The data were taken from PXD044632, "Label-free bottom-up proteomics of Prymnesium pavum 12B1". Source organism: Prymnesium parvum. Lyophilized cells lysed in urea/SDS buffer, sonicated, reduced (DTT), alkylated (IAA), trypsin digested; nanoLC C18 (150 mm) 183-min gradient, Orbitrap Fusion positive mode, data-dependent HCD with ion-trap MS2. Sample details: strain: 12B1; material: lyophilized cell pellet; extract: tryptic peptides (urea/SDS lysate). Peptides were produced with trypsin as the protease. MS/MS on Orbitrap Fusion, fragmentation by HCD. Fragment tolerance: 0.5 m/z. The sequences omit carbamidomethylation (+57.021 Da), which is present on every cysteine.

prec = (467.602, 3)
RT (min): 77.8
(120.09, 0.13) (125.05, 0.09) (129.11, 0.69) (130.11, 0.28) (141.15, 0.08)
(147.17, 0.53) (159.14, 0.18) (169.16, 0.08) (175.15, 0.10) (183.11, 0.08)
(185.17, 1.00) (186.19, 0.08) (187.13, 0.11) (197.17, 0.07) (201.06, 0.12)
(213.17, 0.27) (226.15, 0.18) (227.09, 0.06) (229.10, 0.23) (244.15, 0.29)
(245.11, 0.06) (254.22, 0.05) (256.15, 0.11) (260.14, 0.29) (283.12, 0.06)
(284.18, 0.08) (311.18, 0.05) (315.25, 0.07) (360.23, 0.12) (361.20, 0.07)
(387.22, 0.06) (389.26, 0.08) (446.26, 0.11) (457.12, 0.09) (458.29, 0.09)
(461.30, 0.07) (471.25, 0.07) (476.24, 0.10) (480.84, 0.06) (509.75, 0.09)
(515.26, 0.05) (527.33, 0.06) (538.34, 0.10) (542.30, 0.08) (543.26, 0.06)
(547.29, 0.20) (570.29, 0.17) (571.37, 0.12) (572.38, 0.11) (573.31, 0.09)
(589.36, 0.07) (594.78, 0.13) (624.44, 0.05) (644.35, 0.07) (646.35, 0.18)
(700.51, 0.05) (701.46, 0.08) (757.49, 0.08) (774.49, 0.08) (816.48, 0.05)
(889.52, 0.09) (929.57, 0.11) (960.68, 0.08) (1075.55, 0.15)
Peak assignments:
a2+ 185.17
y1-H2O+ 129.11
y1+ 147.17
y2+ 260.14
b2+ 213.17
y5+ 547.29
y6+ 646.35
y10+ 1075.55
y11++ 594.78
y10++ 538.34
y4+ 476.24
y8+ 889.52
y7+ 774.49
y3+ 389.26
y7-NH3+ 757.49
y12++ 644.35
y9++ 480.84
Peptide: LVLDADKVASEIK - 0.99
Modifications: none
Molecular formula: C62H109N15O21
Calculated monoisotopic mass: 1399.7922 Da
Explained intensity: 47%
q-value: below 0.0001
Source protein: PX domain-containing protein (AB1Y20_005822, A0AB34J425)
Protein's organism: Prymnesium parvum
Observed mass: 1399.784 Da